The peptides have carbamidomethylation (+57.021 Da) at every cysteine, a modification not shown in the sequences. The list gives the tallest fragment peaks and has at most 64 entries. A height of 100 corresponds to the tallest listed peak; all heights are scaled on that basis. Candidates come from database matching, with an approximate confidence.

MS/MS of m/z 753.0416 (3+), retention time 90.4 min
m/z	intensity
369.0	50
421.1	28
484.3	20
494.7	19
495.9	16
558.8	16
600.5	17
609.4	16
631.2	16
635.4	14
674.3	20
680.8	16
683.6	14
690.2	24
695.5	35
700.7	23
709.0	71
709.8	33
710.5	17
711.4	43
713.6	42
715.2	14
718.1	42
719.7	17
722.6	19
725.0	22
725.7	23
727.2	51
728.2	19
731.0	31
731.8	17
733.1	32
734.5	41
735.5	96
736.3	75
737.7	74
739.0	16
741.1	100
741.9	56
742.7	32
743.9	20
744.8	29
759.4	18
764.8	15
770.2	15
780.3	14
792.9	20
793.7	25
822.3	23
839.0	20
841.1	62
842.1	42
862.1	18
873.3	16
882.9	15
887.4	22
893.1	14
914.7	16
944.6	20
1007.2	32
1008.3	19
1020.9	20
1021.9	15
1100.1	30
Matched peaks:
369.0	y3 +PPR
484.3	y4 +D
631.2	y5 +F
841.1	y7 +PL
1020.9	y18²⁺
711.4	b7
635.4	b12²⁺
709.0	b13²⁺ +M(+15.99)
887.4	b16²⁺ +PLF
822.3	b8-NH3
842.1	y7 iso1
Leading candidate: ESPGGPWQFIGLM(+15.99)PLFDPPR
Confidence in the match: 0.90
Mods: oxidation on M13
Precursor error: -0.3 ppm
Matched intensity: 21%
Backbone bonds with an ion: 7 of 19
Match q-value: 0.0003
Neutral mass: 2256.103 Da
Residues whose order the peaks leave open: E1-S2, P3-W7, Q8-L12, P14-L15, P18-R20

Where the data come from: Proteolysis was carried out with trypsin. The technique used to fragment the peptides was CID. MS2 resolution: low (0.5 m/z tolerance).